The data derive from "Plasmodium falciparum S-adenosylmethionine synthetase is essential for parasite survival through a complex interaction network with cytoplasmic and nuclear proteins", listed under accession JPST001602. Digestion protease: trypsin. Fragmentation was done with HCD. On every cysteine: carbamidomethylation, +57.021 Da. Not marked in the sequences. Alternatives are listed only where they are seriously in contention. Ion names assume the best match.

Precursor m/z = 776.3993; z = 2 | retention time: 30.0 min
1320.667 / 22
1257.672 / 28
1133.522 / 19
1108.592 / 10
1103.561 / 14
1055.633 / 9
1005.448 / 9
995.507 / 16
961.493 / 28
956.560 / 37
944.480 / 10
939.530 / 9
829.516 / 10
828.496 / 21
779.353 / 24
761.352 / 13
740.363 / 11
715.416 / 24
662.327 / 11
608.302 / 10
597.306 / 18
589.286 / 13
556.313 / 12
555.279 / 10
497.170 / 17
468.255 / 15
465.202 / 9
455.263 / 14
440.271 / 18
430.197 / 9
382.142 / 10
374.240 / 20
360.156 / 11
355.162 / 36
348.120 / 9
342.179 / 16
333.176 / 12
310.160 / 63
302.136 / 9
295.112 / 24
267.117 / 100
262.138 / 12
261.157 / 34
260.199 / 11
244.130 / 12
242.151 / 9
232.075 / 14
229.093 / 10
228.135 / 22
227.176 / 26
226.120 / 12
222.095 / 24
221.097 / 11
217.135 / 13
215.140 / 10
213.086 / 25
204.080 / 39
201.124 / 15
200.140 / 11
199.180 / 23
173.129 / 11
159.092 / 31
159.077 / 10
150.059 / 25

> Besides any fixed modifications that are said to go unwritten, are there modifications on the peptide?
Negative.

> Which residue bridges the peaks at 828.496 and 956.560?
Here the gap is 128.064, a match for glutamine (Q) with its residue mass of 128.059.

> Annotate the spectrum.
267.12 = a2, 956.56 = y8, 261.16 = y2, 1257.67 = y11, 715.42 = y6, 295.11 = b2, 828.50 = y7, 374.24 = y3, 497.17 = b4, 342.18 = internal INN, 455.26 = internal VQIN, 244.13 = y2-NH3, 382.14 = b3, 1055.63 = y9, 465.20 = internal YSDV, 939.53 = y8-NH3, 430.20 = internal SDVQ, 302.14 = internal SDV

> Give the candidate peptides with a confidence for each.
MYSDVQINNIINK, secure

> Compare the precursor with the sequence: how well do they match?
Error in ppm: +5.0 (calculated m/z 776.3954).

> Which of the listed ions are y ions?
y2, y3, y6, y7, y8, y9 and y11.